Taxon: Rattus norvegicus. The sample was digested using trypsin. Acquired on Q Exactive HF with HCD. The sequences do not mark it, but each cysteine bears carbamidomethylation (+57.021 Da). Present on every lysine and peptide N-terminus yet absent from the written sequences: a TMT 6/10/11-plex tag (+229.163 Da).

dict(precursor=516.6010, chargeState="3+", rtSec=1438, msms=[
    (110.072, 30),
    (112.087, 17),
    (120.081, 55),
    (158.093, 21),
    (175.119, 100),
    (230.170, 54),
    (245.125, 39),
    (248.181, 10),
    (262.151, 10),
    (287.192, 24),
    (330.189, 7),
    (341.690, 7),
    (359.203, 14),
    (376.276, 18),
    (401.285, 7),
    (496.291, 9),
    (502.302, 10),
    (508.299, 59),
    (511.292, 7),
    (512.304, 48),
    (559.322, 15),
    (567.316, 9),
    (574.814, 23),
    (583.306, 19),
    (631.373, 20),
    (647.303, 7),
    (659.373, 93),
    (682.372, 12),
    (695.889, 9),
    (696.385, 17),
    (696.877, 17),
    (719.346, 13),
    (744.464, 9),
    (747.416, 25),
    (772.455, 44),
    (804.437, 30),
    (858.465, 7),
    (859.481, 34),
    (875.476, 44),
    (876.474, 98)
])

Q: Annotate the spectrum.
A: {"110.072": "imm H", "112.087": "imm R-17", "120.081": "imm F", "158.093": "y1-17", "175.119": "y1", "230.170": "cleaved tag", "245.125": "y2-17", "262.151": "y2", "341.690": "b4^2", "359.203": "y3", "559.322": "y5", "583.306": "b3", "682.372": "b4", "719.346": "y6"}

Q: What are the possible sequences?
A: {"HSEVFCSIPSR": "secure"}

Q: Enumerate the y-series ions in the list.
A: y1, y2, y3, y5 and y6.